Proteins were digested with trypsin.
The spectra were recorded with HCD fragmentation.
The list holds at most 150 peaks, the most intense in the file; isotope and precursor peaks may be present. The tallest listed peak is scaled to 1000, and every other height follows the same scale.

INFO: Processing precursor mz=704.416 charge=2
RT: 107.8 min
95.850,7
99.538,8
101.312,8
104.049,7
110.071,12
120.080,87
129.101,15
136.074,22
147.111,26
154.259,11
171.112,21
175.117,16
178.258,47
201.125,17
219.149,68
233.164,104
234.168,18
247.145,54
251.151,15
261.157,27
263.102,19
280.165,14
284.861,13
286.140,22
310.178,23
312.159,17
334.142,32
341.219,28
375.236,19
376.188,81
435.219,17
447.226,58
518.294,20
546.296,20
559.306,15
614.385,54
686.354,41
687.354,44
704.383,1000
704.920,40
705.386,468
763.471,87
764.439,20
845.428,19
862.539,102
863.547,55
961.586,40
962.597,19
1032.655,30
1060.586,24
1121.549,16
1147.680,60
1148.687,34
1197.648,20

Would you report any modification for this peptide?
None to report.

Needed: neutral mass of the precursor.
Computed: 1406.817 Da. Method: (m/z − 1.00728) × 2.

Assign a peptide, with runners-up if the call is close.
{"LFDAVVGAVLLYK": "confident, 99%"}

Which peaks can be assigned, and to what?
120.080 (immonium F); 129.101 (y1-H2O); 136.074 (immonium Y); 147.111 (y1); 171.112 (int. AV); 233.164 (a2); 234.168 (a2 M+1); 261.157 (b2); 263.102 (int. FD); 286.140 (int. DAV); 310.178 (y2); 334.142 (int. FDA); 341.219 (int. GAVL); 376.188 (b3); 447.226 (b4); 546.296 (b5); 763.471 (y7); 862.539 (y8); 863.547 (y8 M+1); 1032.655 (y10); 1147.680 (y11); 1148.687 (y11 M+1)

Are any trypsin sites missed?
Missed sites: 0.

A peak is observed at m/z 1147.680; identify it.
At m/z 1147.680 the ion is y11, which denotes the last 11 residues (DAVVGAVLLYK), charge 1+.